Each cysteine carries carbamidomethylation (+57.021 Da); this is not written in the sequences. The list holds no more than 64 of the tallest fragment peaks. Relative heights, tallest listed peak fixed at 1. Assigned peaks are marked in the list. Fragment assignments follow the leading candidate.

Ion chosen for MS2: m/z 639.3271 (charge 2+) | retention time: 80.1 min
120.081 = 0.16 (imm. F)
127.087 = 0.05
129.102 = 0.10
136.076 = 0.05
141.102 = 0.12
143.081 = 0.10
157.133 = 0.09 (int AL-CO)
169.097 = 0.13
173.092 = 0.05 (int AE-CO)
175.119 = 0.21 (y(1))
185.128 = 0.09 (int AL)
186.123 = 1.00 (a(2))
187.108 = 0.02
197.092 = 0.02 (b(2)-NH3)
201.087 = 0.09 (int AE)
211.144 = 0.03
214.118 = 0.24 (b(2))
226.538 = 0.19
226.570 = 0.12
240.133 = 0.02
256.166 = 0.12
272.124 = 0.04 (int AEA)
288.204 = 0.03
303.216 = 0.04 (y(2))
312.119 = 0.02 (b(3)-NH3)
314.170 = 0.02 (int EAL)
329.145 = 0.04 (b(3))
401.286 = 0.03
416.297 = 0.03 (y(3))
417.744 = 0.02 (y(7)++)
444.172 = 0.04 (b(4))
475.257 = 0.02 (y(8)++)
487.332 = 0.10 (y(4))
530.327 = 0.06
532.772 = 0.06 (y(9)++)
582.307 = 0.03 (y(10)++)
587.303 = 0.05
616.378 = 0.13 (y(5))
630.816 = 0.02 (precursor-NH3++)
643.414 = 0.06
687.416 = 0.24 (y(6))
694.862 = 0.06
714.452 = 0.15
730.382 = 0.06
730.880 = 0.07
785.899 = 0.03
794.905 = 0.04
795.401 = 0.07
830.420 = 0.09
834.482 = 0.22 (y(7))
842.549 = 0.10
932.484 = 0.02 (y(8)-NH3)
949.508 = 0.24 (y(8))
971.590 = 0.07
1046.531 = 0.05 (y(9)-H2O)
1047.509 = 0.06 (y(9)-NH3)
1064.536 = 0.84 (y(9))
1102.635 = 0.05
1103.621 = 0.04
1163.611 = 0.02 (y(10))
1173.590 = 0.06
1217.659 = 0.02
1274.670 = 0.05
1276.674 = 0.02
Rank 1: NVDDFAEALKR
Certainty: high, 99%
Modified residues: none | Elemental formula: C55H88N16O19 | Matched intensity: 65% | From protein: Beta sliding clamp (Ferpe_1608, H9UDS4) | Location: 260-270 | Precursor neutral mass: 1276.640 Da | Stretches of unproven order: none

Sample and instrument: The sample was taken from Fervidobacterium pennivorans DSM 9078. Sample conditions: strain: DSM 9078; genome: CP003260. Cleaved with trypsin. Note that the instrument was Orbitrap Exploris 480.